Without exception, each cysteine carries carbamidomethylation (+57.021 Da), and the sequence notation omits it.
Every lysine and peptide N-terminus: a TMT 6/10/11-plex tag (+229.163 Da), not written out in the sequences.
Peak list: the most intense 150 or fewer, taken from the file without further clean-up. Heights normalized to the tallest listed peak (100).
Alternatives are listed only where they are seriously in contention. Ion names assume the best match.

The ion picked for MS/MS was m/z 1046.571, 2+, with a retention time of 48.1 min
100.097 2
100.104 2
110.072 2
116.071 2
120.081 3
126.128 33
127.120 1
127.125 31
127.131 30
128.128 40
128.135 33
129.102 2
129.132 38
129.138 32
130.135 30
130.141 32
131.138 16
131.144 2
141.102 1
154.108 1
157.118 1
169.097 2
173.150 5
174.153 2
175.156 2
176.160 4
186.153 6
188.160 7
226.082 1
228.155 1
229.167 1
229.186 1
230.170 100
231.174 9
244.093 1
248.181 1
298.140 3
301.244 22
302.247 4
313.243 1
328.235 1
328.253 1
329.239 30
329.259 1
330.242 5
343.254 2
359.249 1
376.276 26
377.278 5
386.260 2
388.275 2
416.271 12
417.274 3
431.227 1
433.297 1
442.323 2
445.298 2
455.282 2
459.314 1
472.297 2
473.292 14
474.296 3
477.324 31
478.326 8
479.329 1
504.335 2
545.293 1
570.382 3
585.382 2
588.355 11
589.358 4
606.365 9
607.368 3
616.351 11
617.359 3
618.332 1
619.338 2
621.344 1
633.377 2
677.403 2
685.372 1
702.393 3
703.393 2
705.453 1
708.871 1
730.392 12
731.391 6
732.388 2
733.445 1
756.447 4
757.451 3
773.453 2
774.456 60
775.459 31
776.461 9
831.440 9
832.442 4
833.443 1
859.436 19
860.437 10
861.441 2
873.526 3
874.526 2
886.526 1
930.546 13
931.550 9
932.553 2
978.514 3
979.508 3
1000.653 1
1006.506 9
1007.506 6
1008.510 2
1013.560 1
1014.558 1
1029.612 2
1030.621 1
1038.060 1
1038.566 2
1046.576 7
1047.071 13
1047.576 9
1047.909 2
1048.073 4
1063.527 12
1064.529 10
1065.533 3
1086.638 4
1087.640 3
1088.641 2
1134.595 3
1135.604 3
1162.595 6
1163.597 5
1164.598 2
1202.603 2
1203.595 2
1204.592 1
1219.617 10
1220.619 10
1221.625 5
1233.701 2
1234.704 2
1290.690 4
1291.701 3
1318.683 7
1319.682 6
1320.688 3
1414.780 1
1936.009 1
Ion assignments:
y1: 376.28
y2: 477.32
y3: 606.37
y4: 677.40
y5: 774.46
y6: 873.53
y7: 930.55
y8: 1029.61
y9: 1086.64
y10: 1233.70
b1: 329.24
b2: 416.27
b3: 473.29
b4: 616.35
b5: 730.39
b6: 859.44
b7: 1006.51
b8: 1063.53
b9: 1162.60
b10: 1219.62
b11: 1318.68
y1-NH3: 359.25
y2-H2O: 459.31
y3-H2O: 588.36
y5-H2O: 756.45
b3-H2O: 455.28
a1: 301.24
a2: 388.28
a3: 445.30
a6: 831.44
a7: 978.51
a9: 1134.60
a11: 1290.69
precursor²⁺: 1046.58
int. PA-CO: 141.10
int. PA: 169.10
int. NE-H2O: 226.08
int. NE: 244.09
int. PAE: 298.14
imm F: 120.08
cleaved tag: 230.17
reporter ion: 126.13
reporter ion: 127.12
reporter ion: 127.13
reporter ion: 127.13
reporter ion: 128.13
reporter ion: 128.14
reporter ion: 129.13
reporter ion: 129.14
reporter ion: 130.14
reporter ion: 130.14
reporter ion: 131.14
reporter ion: 131.14
cleaved tag M+1: 231.17
a1 M+1: 302.25
b1 M+1: 330.24
y1 M+1: 377.28
b2 M+1: 417.27
b3 M+1: 474.30
y2 M+1: 478.33
y2 M+2: 479.33
y3-H2O M+1: 589.36
y3 M+1: 607.37
b4 M+1: 617.36
b5 M+1: 731.39
b5 M+2: 732.39
y5-H2O M+1: 757.45
y5 M+1: 775.46
y5 M+2: 776.46
a6 M+1: 832.44
a6 M+2: 833.44
b6 M+1: 860.44
b6 M+2: 861.44
y6 M+1: 874.53
y7 M+1: 931.55
y7 M+2: 932.55
b7 M+1: 1007.51
b7 M+2: 1008.51
y8 M+1: 1030.62
precursor²⁺ M+1: 1047.07
precursor²⁺ M+2: 1047.58
precursor²⁺ M+3: 1048.07
b8 M+1: 1064.53
b8 M+2: 1065.53
y9 M+1: 1087.64
y9 M+2: 1088.64
a9 M+1: 1135.60
b9 M+1: 1163.60
b9 M+2: 1164.60
b10 M+1: 1220.62
b10 M+2: 1221.63
y10 M+1: 1234.70
a11 M+1: 1291.70
b11 M+1: 1319.68
b11 M+2: 1320.69
Candidate: VSGE[+14.0157]NEFGVGVPAETK
ID confidence: 0.90
PTMs: methylation on E4 | Calculated monoisotopic mass: 2091.1254 Da | Matched intensity: 91% | Protein: Titin (Ttn, A2ASS6) | Neutral mass: 2091.127 Da | Residues whose order the peaks leave open: none

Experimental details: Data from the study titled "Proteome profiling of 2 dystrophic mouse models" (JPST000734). Sampled organism(s): Mus musculus. Recorded for this sample: strain: C57BL/6 background; material: tibialis anterior muscle; health: mixed: healthy and Duchenne muscular dystrophy models; multiplexed genotypes: wild type, mdx, mdx52 (3 mice each); fraction: IEF fraction 53. For digestion, trypsin was used. Spectra from Q Exactive, fragmentation method HCD.